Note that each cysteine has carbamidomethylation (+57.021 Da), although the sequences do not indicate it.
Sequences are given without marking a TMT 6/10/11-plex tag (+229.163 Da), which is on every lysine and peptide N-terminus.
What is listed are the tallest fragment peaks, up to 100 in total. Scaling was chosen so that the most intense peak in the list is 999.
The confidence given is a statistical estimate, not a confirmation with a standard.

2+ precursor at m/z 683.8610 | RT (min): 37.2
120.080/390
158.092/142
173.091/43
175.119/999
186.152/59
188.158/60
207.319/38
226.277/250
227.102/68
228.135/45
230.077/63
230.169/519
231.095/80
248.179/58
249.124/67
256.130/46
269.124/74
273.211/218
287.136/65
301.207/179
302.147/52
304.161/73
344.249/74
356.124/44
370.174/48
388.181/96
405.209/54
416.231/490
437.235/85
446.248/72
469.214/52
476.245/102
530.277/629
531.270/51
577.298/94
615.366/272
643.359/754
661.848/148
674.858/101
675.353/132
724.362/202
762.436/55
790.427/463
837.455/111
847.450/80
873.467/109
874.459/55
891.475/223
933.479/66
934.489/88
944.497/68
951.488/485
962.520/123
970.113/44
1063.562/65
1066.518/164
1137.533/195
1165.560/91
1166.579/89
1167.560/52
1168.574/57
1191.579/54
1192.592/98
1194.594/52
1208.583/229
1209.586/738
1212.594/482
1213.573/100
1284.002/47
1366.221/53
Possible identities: {"ADNIFTATER": "99%"}
Molecular formula: C56[13C]4H96N15[15N]O20
Error: -1.2 ppm
Share of listed intensity explained: 67%
Cleavages seen: 9 of 9
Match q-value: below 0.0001
Protein match: GTP-binding protein 8 (GTPBP8, Q8N3Z3)
Measured neutral mass: 1365.707 Da
What each peak is: 120.080: Imm-F | 158.092: y1-NH3 | 173.091: int. TA | 175.119: y1 | 228.135: int. NI | 230.077: int. DN | 230.169: intact tag | 249.124: int. FT | 273.211: a1 | 287.136: y2-NH3 | 301.207: b1 | 304.161: y2 | 388.181: y3-NH3 | 405.209: y3 | 416.231: b2 | 476.245: y4 | 530.277: b3 | 577.298: y5 | 615.366: a4 | 643.359: b4 | 674.858: precursor-H2O++ | 675.353: precursor-NH3++ | 724.362: y6 | 762.436: a5 | 790.427: b5 | 837.455: y7 | 873.467: b6-H2O | 874.459: b6-NH3 | 891.475: b6 | 933.479: y8-H2O | 944.497: b7-H2O | 951.488: y8 | 962.520: b7 | 1063.562: b8 | 1066.518: y9 | 1192.592: b9

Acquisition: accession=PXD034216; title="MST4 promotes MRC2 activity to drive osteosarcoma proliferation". The sample originates from Homo sapiens. The sample: strain: SaOS-2; material: osteosarcoma cells; tmt mix: MST4 overexpression and empty vector control, three replicates each. The enzyme used for digestion was trypsin. Note that the data were acquired on Orbitrap Fusion with HCD fragmentation.